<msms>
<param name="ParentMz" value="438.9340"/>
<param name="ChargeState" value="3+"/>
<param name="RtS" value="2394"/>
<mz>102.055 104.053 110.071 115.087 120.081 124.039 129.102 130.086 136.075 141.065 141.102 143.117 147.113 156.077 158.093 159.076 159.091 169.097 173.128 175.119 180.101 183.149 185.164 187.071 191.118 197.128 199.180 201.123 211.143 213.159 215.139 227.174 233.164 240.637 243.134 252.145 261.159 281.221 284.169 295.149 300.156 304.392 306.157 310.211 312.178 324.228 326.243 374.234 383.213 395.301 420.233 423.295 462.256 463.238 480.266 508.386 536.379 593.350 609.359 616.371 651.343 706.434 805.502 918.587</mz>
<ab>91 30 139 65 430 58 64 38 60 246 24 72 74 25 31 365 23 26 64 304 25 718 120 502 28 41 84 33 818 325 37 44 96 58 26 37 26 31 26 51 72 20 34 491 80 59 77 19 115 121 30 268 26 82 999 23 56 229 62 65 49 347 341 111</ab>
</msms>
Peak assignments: 175.119 y1; 312.178 y2; 383.213 y3; 480.266 y4; 240.637 y4^2; 593.350 y5; 706.434 y6; 805.502 y7; 918.587 y8; 187.071 b2; 300.156 b3; 609.359 b6; 158.093 y1-NH3; 295.149 y2-NH3; 462.256 y4-H2O; 463.238 y4-NH3; 159.076 a2; 141.102 PA-CO internal; 169.097 PA internal; 183.149 IP-CO internal; 185.164 LV-CO internal; 199.180 LI-CO internal; 211.143 IP internal; 213.159 LV internal; 215.139 EI-CO internal; 227.174 LI internal; 243.134 EI internal; 306.157 PAH internal; 310.211 PLV internal; 324.228 IPL internal; 326.243 LVL internal; 423.295 IPLV internal; 536.379 PLVLI internal; 102.055 imm E; 110.071 imm H
Possible identities:
1. GEIPLVLIPAHR - 99%
Modified residues: none
Calculated monoisotopic mass: 1313.7820 Da
Backbone bonds with an ion: 10 of 11
Observed mass: 1313.780 Da
Residues whose order the peaks leave open: G1-E2

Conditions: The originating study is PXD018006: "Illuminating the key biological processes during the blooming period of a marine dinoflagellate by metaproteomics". Source species: Prorocentrum donghaiense. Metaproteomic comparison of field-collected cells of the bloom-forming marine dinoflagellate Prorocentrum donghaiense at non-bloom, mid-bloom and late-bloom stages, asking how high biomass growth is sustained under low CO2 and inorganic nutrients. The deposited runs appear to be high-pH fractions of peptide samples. Conditions of this sample: material: cells (field phytoplankton); setting: coastal sea, dinoflagellate bloom area; extract: tryptic peptides, high-pH reversed-phase fraction. Enzyme used for proteolysis: trypsin. Measured on Q Exactive HF (HCD).